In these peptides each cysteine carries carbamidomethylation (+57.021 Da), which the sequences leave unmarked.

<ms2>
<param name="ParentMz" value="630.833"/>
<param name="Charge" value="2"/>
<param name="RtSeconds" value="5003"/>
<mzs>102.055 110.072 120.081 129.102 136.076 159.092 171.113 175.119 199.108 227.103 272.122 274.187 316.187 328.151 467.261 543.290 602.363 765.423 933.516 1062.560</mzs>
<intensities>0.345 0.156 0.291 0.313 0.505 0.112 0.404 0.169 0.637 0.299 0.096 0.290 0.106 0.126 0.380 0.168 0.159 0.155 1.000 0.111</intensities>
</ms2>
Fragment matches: y1 175.12 | y5 602.36 | y6 765.42 | y8 933.52 | y8^2 467.26 | y9 1062.56 | b2 199.11 | b3 328.15 | a2 171.11 | internal PE 227.10 | immonium E 102.06 | immonium Y 136.08
Potential peptides: {"TPEPAYTVLNR": "99%"}
Formula: C56H89N15O18 | Calculated monoisotopic mass: 1259.6510 Da | Backbone bonds with an ion: 5 of 10 | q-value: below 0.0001 | Organism: Caenorhabditis elegans | Measured neutral mass: 1259.651 Da

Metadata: organism=Caenorhabditis elegans. Sample conditions: material: whole animals, neuronal proteins labelled by TurboID; genotype: pan-neuronal pkc-1(A160E) gain of function; pan-neuronal TurboID; time: young adult; extract: streptavidin-enriched proteins, total peptides. Protein cleavage by trypsin. Acquisition details: instrument Q Exactive HF, fragmentation HCD.